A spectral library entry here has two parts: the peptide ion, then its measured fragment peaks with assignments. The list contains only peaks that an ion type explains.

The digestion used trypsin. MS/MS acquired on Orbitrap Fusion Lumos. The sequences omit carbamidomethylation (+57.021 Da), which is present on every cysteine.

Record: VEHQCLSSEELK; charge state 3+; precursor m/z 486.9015
101.0701	3	Imm-Q
102.0543	5	Imm-E
110.0708	15	Imm-H
129.1023	16	y1-H2O
130.0859	11	y1-NH3
133.0425	10	Imm-C(cam)
147.1130	24	y1
157.0605	4	int(SS-H2O)
175.0707	4	int(SS)
201.1232	10	a2
217.0814	7	int(SE)
242.1856	4	y2-H2O
249.0982	7	int(EH-H2O)
259.0918	6	int(EE)
260.1963	33	y2
266.1237	11	int(HQ)
267.1087	12	int(EH)
327.6360	6	b5 2+
346.1245	11	int(SEE)
366.1748	18	b3
371.2290	13	y3-H2O
389.2391	10	y3
395.1641	7	int(EHQ)
433.1582	18	int(SSEE)
494.2369	21	b4
518.2764	9	y4
555.1958	10	int(EHQC)
605.3120	47	y5
626.2699	41	a5
654.2637	52	b5
674.3389	6	y6-H2O
692.3450	100	y6
739.3536	23	a6
767.3522	5	b6
805.4276	7	y7
How sure: 99%

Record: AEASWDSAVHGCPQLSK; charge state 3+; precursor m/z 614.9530
102.0548	19	Imm-E
110.0709	9	Imm-H
129.1018	14	y1-H2O
130.0857	7	y1-NH3
147.1128	14	y1
159.0762	6	int(AS)
159.0913	23	Imm-W
173.0917	96	a2
201.0866	100	b2
216.1332	5	y2-H2O
234.1441	23	y2
272.1218	13	b3
302.1133	5	int(WD)
339.2007	10	int(PQL)
341.1441	4	b4-H2O
347.2267	11	y3
355.1171	4	int(HGC)
389.1431	11	int(SWD)
548.7829	7	y10 2+
572.3398	33	y5
640.8101	4	y12-H2O 2+
732.3674	10	y6
742.8444	29	y13 2+
777.3566	6	y14-H2O 2+
789.3897	56	y7
926.4498	97	y8
1025.5178	28	y9
1096.5577	7	y10
1183.5863	41	y11
1298.6147	51	y12
1466.6949	11	y13-H2O
1467.6661	15	y13-NH3
1571.7283	57	y14
1642.7614	61	y15
How sure: 99%

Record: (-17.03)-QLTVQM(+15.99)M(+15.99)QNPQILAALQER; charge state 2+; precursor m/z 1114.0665
175.1185	12	y1
226.1183	5	int(PQ)
276.1006	9	int(QM(+15.99))
304.1622	6	y2
423.1357	7	int(QM(+15.99)M(+15.99))
425.2387	9	b4
432.2204	16	y3
452.2887	6	int(PQIL)
545.3024	17	y4
616.3396	19	y5
682.3250	5	b6-H2O
687.3741	36	y6
700.3300	9	b6
800.4605	47	y7
913.5403	8	y8
1138.6523	100	y10
1252.6968	15	y11
How sure: 99%

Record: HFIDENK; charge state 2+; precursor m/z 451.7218
102.0544	8	Imm-E
110.0711	100	Imm-H
120.0803	8	Imm-F
129.1019	80	y1-H2O
130.0859	22	y1-NH3
147.1127	29	y1
244.1290	12	y2-NH3
257.1396	58	a2
261.1545	29	y2
285.1335	65	b2
372.1862	12	y3-H2O
376.1877	8	int(FID)
380.2050	15	b3-H2O
390.1983	6	y3
505.2263	16	y4
513.2442	19	b4
614.2903	21	a5
618.3092	10	y5
642.2831	13	b5
765.3630	15	y6
How sure: 99%